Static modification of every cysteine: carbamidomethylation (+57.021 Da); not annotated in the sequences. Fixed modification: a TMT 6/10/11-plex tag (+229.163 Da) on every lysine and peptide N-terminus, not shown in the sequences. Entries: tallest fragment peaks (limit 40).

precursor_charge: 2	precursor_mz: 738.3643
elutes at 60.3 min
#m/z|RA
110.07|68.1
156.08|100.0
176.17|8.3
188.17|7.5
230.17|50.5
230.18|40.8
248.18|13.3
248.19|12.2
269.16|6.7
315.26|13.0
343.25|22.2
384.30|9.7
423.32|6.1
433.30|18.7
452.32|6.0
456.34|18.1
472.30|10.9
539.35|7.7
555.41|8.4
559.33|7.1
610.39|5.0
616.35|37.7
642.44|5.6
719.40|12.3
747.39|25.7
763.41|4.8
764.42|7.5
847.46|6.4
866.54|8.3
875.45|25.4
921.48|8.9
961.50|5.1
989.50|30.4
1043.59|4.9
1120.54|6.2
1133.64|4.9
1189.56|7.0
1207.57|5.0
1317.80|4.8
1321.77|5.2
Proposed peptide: LESGMQNMSIH [0.99]
Chemical formula: C58[13C]4H103N16[15N]O20S2
Precursor mass error: +2.0 ppm
Intensity explained: 67%
Species: Homo sapiens
Stretches of unproven order: none
Assignments:
H immonium: 110.07
y1: 156.08
intact tag: 230.17
y2: 269.16
a1: 315.26
b1: 343.25
b2: 472.30
b3: 559.33
b4: 616.35
a5: 719.40
b5: 747.39
a6: 847.46
b6: 875.45
a7: 961.50
b7: 989.50
b8: 1120.54
b9-H2O: 1189.56
b9: 1207.57

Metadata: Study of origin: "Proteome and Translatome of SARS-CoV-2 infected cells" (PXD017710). Sample organism: Homo sapiens. The sample: run type: fraction series; material: cells; fraction: 6. The proteins underwent trypsin digestion. Instrument used: Q Exactive HF. Fragmentation used: HCD.